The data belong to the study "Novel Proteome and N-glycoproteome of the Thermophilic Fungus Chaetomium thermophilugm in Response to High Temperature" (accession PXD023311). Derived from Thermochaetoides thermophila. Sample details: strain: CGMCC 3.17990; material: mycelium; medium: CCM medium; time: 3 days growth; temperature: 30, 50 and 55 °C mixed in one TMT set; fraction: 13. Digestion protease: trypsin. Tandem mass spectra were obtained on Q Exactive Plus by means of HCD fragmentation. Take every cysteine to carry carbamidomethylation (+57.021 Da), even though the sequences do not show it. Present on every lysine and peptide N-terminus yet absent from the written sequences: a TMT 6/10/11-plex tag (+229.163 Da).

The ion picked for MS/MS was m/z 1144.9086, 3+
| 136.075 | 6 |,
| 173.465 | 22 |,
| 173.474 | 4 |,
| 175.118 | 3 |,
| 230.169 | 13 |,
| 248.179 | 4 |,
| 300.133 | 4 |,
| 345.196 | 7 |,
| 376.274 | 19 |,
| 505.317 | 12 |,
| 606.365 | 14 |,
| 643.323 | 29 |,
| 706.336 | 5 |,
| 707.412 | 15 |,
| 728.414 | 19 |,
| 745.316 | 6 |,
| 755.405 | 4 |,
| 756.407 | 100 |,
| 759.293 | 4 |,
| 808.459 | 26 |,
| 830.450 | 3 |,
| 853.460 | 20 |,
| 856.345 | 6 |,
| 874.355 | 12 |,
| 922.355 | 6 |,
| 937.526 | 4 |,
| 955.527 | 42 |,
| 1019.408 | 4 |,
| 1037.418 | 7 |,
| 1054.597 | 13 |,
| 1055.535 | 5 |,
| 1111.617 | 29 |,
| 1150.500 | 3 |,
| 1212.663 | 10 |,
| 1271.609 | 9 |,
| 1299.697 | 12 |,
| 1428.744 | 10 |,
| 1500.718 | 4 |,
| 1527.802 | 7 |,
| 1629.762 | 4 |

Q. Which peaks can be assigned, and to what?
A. y1 376.274; y2 505.317; y3 606.365; y4 707.412; y5 808.459; y6 955.527; y7 1054.597; y8 1111.617; y9 1212.663; y10 1299.697; y11 1428.744; y12 1527.802; b1 345.196; b4 643.323; b5 756.407; b6 853.460; b7 1055.535; b9 1271.609; b12 1500.718; b13 1629.762; y6-H2O 937.526; y12-H2O++ 755.405; a5 728.414; int(PW(ox)) 300.133; Imm-Y 136.075; whole tag 230.169

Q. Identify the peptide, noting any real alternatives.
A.
  DPSNIPW(ox)SETGAEYIVESTGVFTTTEK (good)

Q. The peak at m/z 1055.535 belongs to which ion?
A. The signal at m/z 1055.535 corresponds to b7, namely the first 7 residues (DPSNIPW), charge 1+.

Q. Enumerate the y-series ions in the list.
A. y1, y2, y3, y4, y5, y6, y7, y8, y9, y10, y11 and y12.

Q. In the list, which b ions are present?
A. b1, b4, b5, b6, b7, b9, b12 and b13.

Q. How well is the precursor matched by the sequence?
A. Theory gives m/z 1144.9081; the error is then +0.4 ppm.